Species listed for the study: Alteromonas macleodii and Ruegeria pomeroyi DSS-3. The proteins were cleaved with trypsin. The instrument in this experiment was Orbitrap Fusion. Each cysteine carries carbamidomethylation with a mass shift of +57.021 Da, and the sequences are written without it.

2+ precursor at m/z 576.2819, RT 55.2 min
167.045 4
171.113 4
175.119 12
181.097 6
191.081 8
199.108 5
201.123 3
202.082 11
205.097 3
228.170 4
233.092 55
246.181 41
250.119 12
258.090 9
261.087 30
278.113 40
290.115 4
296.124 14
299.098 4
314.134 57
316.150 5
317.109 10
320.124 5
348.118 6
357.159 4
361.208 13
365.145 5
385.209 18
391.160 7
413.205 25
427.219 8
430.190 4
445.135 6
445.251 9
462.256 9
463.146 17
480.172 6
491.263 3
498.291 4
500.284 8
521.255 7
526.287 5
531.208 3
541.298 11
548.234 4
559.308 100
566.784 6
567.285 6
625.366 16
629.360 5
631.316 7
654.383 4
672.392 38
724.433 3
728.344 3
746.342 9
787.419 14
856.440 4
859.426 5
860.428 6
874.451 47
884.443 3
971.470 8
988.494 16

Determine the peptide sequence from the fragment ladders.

At charge 2+, a precursor m/z of 576.2819 gives a neutral mass of 1150.549 Da.

y series read C-terminus first; origin at water plus a proton (19.018):
y2 246.181: +227.163 = a gap that could be K + V
y3 361.208: +115.027 = D
y4 462.256: +101.048 = T
y5 559.308: +97.052 = P
y6 672.392: +113.084 = L/I
y7 787.419: +115.027 = D
y8 874.451: +87.032 = S
y9 988.494: +114.043 = N
Delta mass, final y ion to intact peptide (MH+): 163.06 = Y

We read the b series from the N-terminus, starting from a proton (1.007):
b2 278.113: +277.106 = a gap that could be N + Y
b3 365.145: +87.032 = S
b4 480.172: +115.027 = D

That gives YNSDLPTD[227.163]; these steps do not settle the rest. I and L are not distinguished.

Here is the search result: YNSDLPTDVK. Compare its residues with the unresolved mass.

227.163 = VK (calculated 227.163)
The whole peptide comes to 1150.551 Da, against 1150.549 measured.

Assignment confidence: firm
Fragment assignments:
y2: 246.18
y3: 361.21
y4: 462.26
y5: 559.31
y6: 672.39
y7: 787.42
y8: 874.45
y9: 988.49
b2: 278.11
b3: 365.15
b4: 480.17
y2-18: 228.17
y5-18: 541.30
y6-18: 654.38
y7-18^2+: 385.21
y8-18: 856.44
y9-17: 971.47
b2-17: 261.09
b3-17: 348.12
b4-17: 463.15
a2: 250.12
internal PT-28: 171.11
internal PT-18: 181.10
internal PT: 199.11
internal NS: 202.08
internal PTD-18: 296.12
internal NSD-18: 299.10
internal PTD: 314.13
internal SDL: 316.15
internal NSD: 317.11
internal SDLP: 413.21
internal DLPT: 427.22
internal NSDL: 430.19
Probably co-isolated: TGMLDADGNVR, 2+, precursor 574.77. Ions: y1 175.12, b3 290.12, y4 445.25, y6 631.32, y7 746.34, y8 859.43